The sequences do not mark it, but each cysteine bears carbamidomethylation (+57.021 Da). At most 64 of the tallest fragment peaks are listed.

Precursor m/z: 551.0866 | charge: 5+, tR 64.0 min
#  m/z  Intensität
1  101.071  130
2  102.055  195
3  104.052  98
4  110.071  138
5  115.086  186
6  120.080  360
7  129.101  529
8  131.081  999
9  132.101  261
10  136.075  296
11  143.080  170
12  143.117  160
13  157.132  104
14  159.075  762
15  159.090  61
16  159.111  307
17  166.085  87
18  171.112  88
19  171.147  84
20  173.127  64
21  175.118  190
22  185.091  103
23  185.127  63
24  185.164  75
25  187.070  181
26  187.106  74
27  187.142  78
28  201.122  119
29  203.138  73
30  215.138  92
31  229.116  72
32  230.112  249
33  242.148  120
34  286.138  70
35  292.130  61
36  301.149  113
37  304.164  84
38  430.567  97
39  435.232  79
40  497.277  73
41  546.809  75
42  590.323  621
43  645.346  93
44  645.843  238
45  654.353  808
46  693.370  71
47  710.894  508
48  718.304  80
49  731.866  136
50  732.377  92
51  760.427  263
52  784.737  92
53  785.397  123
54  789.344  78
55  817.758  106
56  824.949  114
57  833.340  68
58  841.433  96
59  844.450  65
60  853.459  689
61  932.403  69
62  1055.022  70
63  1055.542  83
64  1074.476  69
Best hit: SAAAVDKGCSVGEVLQSVLRYEKER (99%)
Calculated monoisotopic mass: 2750.4021 Da; Precursor error: -2.0 ppm; Observed mass: 2750.397 Da; Stretches of unproven order: S1-A2, D6-V11, L19-E24
Fragment matches: y1+ at 175.118, y7++ at 497.277, y8++ at 546.809, y9++ at 590.323, y10++ at 654.353, y11++ at 710.894, y12++ at 760.427, y13++ at 824.949, y14++ at 853.459, y20+++ at 784.737, y21+++ at 817.758, y22+++ at 841.433, b2+ at 159.075, b3+ at 230.112, b4+ at 301.149, y10-H2O++ at 645.346, y10-NH3++ at 645.843, y14-H2O++ at 844.450, a2+ at 131.081, int(AA-CO) at 115.086, int(AA) at 143.080, int(AV-CO) at 143.117, int(SV-CO) at 159.111, int(AV) at 171.112, int(GE) at 187.070, int(SV) at 187.106, int(EV-CO) at 201.122, int(EV) at 229.116, int(LQ) at 242.148, int(AVD) at 286.138, imm(Q) at 101.071, imm(E) at 102.055, imm(Y) at 136.075

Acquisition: The sample under study is from Homo sapiens. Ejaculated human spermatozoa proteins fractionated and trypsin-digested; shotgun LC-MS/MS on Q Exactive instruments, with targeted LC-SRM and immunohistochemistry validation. Fragmentation = HCD.